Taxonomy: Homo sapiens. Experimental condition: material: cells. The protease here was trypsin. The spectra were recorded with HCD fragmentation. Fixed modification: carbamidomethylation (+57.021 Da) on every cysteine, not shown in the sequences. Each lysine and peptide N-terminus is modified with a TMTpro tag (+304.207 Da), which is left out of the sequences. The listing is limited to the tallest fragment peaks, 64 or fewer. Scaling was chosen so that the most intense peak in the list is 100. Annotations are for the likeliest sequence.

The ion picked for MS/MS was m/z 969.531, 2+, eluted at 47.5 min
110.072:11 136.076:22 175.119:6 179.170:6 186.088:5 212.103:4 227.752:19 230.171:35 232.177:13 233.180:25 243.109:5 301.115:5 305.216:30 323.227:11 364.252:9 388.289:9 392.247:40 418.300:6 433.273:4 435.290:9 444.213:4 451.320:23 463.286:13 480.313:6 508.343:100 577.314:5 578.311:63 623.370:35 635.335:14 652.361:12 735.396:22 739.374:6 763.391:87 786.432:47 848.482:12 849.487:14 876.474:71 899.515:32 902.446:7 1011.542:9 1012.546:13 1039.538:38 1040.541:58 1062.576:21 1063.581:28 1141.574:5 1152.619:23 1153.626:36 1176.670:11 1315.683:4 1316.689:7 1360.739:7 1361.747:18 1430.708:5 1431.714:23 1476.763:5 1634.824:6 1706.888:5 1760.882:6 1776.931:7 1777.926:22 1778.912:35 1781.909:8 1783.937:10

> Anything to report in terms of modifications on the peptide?
No reportable modification.

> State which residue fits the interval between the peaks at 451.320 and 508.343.
Peak-to-peak difference 57.023; matches glycine (G), residue mass 57.021.

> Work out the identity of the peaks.
y1 +K	451.320
y2 +G	508.343
y3 +D	623.370
y4 +Y	786.432
y5 +I	899.515
y6 +Y	1062.576
y8^2 +QI	652.361
y9 +G	1360.739
b1 +S	392.247
b2 +A	463.286
b3 +D	578.311
b4 +G	635.335
b5 +Q	763.391
b6 +I	876.474
b7 +Y	1039.538
b8 +I	1152.619
b9 +Y	1315.683
b10 +D	1430.708
a1	364.252
a2	435.290
a5	735.396
a6	848.482
a7	1011.542
int. GQ	186.088
int. DGQ	301.115
immonium Y	136.076
whole tag	305.216
b9 M+1	1316.689

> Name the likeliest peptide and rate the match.
SADGQIYIYDGK, probability 99%